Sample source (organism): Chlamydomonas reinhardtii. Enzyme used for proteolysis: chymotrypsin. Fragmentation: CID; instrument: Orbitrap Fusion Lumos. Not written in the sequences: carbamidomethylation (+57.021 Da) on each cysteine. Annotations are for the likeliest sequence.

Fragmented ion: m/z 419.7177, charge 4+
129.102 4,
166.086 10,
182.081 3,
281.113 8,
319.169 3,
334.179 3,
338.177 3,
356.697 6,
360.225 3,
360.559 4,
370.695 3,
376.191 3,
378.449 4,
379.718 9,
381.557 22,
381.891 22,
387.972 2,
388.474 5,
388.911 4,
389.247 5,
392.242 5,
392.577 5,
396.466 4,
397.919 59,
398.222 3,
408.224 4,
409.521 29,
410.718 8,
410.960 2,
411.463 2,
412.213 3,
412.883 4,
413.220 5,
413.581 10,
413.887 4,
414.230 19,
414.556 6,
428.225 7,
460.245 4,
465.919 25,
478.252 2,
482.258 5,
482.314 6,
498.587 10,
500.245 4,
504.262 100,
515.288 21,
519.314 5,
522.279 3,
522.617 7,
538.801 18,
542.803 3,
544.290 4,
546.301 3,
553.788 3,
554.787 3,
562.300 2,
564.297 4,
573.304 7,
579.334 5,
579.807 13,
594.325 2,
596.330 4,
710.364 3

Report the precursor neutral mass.
1674.842 Da = 4 × (m/z − 1.00728).

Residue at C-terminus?
F = phenylalanine.

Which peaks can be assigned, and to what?
- 166.086: y1
- 281.113: y2
- 478.252: b8++
- 319.169: b8+++
- 338.177: b9+++
- 376.191: b10+++
- 428.225: b11+++
- 465.919: b12+++
- 504.262: b13+++

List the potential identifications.
TPRQKESQGNRIDF [98%]

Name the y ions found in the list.
y1 and y2.

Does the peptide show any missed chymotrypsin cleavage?
None present.

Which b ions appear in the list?
b8, b9, b10, b11, b12 and b13.